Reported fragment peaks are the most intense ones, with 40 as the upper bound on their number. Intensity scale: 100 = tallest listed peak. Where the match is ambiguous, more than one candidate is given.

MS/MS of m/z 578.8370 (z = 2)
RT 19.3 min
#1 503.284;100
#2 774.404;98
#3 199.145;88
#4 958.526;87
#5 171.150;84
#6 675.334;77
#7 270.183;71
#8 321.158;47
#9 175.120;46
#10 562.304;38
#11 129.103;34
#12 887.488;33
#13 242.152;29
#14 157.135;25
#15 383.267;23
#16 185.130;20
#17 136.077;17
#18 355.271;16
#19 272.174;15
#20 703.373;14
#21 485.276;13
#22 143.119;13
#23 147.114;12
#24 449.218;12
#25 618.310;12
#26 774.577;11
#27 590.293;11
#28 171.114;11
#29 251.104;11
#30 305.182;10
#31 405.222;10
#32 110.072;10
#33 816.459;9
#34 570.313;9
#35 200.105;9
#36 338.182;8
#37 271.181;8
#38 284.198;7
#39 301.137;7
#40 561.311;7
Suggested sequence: VVAIVGDPTTGK
Confidence: confident
Modified residues: none | Theoretical neutral mass: 1155.6499 Da | Precursor error: +8.2 ppm | Explained intensity: 72% | Bonds covered: 8 of 11 | Measured neutral mass: 1155.659 Da | Order taken from the database: P8-T9, T10-G11
Fragment assignments:
#1 503.284;100 y5
#2 774.404;98 y8
#3 199.145;88 b2
#4 958.526;87 y10
#5 171.150;84 a2
#6 675.334;77 y7
#7 270.183;71 b3
#8 321.158;47 ?
#9 175.120;46 ?
#10 562.304;38 ?
#11 129.103;34 y1-18
#12 887.488;33 y9
#13 242.152;29 ?
#14 157.135;25 int. AI-28
#15 383.267;23 b4
#16 185.130;20 int. AI
#17 136.077;17 ?
#18 355.271;16 a4
#19 272.174;15 ?
#20 703.373;14 ?
#21 485.276;13 y5-18
#22 143.119;13 int. VA-28
#23 147.114;12 y1
#24 449.218;12 ?
#25 618.310;12 y6
#26 774.577;11 ?
#27 590.293;11 ?
#28 171.114;11 int. VA
#29 251.104;11 ?
#30 305.182;10 y3
#31 405.222;10 ?
#32 110.072;10 ?
#33 816.459;9 ?
#34 570.313;9 ?
#35 200.105;9 ?
#36 338.182;8 ?
#37 271.181;8 ?
#38 284.198;7 int. VAI
#39 301.137;7 ?
#40 561.311;7 ?

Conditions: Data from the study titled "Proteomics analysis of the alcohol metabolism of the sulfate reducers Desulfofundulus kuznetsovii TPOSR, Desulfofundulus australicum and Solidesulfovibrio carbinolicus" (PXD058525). Recorded for this sample: material: cells; genotype: wild type; treatment: electron donor: methanol; dose: 20 mM; medium: sulfate basal medium with cobalt and vitamin B12; time: mid-exponential phase. Enzymatic digestion was performed using trypsin. Run on Orbitrap Exploris 480, fragmented with HCD.